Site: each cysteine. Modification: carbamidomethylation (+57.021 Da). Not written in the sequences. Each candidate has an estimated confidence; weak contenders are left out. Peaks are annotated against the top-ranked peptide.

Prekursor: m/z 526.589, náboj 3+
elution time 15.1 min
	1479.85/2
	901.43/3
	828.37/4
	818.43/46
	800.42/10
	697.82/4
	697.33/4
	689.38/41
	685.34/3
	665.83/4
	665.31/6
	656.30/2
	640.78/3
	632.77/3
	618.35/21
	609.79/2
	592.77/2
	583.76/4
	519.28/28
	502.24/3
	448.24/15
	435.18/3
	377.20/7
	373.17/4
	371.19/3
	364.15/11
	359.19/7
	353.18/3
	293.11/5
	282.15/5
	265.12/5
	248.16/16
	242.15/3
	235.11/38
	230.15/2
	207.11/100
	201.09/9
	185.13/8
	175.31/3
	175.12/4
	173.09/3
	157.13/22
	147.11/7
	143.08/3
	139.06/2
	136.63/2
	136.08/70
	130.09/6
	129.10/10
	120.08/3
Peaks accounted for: 147.11 = y1; 502.24 = y4; 665.31 = y5; 828.37 = y6; 583.76 = y9++; 640.78 = y10++; 697.33 = y11++; 185.13 = b2; 129.10 = y1-H2O; 130.09 = y1-NH3; 901.43 = y7-CH4SO; 157.13 = a2; 136.08 = imm. Y
Sequence: ALLNNSHYYHM(ox)AK
Confidence in the match: 99%
Calculated mass: 1576.7456 Da
Bonds covered: 7 of 12
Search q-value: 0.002
Precursor neutral mass: 1576.745 Da
Order not shown by the fragments: A1-L2, N5-H7, H10-A12

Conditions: The digestion used trypsin. The mass spectrometer was Q Exactive HF.